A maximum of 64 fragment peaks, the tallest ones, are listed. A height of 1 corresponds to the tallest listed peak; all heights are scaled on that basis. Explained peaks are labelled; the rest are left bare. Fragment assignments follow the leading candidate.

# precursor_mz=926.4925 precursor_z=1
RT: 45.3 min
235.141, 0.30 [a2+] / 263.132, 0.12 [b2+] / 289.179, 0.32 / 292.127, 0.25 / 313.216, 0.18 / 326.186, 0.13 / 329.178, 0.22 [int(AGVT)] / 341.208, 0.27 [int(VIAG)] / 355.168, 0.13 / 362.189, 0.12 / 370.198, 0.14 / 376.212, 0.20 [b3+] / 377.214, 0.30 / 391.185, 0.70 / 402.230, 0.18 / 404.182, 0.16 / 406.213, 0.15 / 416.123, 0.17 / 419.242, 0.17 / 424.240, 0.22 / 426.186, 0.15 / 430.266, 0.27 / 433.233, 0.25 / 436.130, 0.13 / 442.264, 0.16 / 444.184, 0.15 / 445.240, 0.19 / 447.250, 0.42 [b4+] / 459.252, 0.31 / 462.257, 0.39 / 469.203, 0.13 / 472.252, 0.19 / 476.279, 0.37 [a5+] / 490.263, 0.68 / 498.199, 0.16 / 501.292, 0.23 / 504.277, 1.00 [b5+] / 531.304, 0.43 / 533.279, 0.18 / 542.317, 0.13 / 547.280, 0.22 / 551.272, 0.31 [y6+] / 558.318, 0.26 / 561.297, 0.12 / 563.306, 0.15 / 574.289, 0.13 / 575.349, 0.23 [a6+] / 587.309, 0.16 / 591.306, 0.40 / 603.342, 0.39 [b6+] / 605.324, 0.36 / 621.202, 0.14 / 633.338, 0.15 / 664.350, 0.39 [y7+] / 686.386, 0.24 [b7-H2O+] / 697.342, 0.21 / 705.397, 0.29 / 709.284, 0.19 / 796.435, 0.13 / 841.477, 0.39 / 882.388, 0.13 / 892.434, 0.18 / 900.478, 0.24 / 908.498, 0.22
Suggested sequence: YVIAGVTGF
P(correct): 99%
Modifications: none
Chemical formula: C45H67N9O12
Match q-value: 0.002
Protein: Atlastin-1 (ATL1, Q8WXF7)
Position in protein: 459-467
Species: Homo sapiens
Measured neutral mass: 925.485 Da
Stretches of unproven order: Y1-V2, T7-F9

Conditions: Source organism: Homo sapiens. The sample: material: pleural effusion cells; clinical group: epithelioid malignant pleural mesothelioma; extract: HLA class I peptides (W6/32 immunoprecipitation). Which protease was used? None; the peptides were measured undigested. Acquisition was done on Bruker Daltonics timsTOF series.